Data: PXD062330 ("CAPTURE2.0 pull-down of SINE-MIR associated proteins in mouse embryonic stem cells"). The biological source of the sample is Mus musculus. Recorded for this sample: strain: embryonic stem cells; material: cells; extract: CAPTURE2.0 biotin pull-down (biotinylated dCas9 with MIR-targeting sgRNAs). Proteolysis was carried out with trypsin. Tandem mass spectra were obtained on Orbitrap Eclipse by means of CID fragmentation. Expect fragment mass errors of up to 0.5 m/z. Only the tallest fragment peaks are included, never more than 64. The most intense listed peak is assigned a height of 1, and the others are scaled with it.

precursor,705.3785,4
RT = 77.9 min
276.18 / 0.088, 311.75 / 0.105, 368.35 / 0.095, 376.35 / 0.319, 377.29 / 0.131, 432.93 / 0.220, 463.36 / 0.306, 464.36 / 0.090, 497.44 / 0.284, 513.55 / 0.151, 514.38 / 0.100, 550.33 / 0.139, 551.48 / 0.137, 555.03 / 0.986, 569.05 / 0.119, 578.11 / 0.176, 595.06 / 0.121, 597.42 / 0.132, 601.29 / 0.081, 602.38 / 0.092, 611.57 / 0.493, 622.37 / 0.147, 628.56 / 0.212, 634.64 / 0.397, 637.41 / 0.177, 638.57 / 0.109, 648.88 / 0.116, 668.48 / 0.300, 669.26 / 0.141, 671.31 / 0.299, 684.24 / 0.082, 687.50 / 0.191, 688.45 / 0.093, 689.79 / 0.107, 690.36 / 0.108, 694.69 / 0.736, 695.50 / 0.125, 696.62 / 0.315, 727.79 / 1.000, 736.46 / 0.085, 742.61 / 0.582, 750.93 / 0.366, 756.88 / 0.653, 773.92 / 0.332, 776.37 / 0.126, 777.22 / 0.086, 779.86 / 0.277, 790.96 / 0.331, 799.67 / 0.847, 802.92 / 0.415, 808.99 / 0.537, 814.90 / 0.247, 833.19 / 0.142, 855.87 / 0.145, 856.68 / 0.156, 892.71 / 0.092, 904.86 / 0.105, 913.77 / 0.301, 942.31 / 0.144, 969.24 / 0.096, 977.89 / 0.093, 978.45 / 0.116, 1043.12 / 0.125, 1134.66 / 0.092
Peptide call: [+229.1629]-AHLALEEDLNSEIQALDDVHK[+229.1629]
Estimated probability: 99%
Next best: none in contention
PTMs: a TMT 6/10/11-plex tag on the N-terminus and a TMT 6/10/11-plex tag on K21; Molecular formula: C117[13C]8H202N30[15N]2O41; Share of listed intensity explained: 43%; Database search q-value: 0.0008; From protein: Transcriptional regulator ATRX (Atrx, Q61687); Residues: 406-426; Organism: Mus musculus; Observed mass: 2817.485 Da
Assigned peaks:
276.18	b3²⁺
311.75	b4²⁺
368.35	b5²⁺
376.35	y1
432.93	b6²⁺
497.44	b7²⁺
555.03	b8²⁺
578.11	y8²⁺
611.57	b9²⁺
622.37	b4
634.64	y9²⁺
668.48	b10²⁺
742.61	y11²⁺
756.88	y18³⁺
776.37	b12²⁺
799.67	y12²⁺
833.19	b13²⁺
855.87	y13²⁺
913.77	y14²⁺
978.45	y15²⁺
1134.66	y18²⁺